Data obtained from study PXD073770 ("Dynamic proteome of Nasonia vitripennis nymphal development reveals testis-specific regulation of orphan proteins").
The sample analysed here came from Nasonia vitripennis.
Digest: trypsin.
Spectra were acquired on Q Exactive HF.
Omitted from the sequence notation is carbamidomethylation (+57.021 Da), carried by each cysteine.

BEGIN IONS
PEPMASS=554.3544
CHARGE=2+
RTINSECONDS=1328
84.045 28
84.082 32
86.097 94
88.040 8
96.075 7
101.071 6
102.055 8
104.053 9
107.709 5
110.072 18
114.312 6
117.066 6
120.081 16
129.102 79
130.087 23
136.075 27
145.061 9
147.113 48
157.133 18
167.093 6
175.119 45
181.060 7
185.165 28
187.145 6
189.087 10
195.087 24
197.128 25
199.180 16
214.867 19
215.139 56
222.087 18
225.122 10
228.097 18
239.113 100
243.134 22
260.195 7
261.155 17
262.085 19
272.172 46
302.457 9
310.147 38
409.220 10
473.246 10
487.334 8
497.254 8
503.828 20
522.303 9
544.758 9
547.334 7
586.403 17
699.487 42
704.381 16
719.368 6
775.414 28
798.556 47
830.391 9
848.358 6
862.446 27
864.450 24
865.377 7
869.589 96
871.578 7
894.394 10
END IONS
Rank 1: THAVIVALKR
Probability correct: 99%
Modifications: none; Molecular formula: C50H90N16O12; Theoretical neutral mass: 1106.6924 Da; Mass error: +1.7 ppm; Intensity explained: 41%; Backbone bonds with an ion: 7 of 9; Protein: Proteasome subunit alpha type (100118637, A0A7M7GCB5); Taxon: Nasonia vitripennis; Order taken from the database: A7-K9
Assigned peaks:
- b2+, 239.113
- y8+, 869.589
- immonium L/I, 86.097
- y7+, 798.556
- y1+, 175.119
- y6+, 699.487
- b3+, 310.147
- immonium K-NH3, 84.082
- y9++, 503.828
- immonium H, 110.072
- y5+, 586.403
- b4+, 409.220
- b5+, 522.303
- y4+, 487.334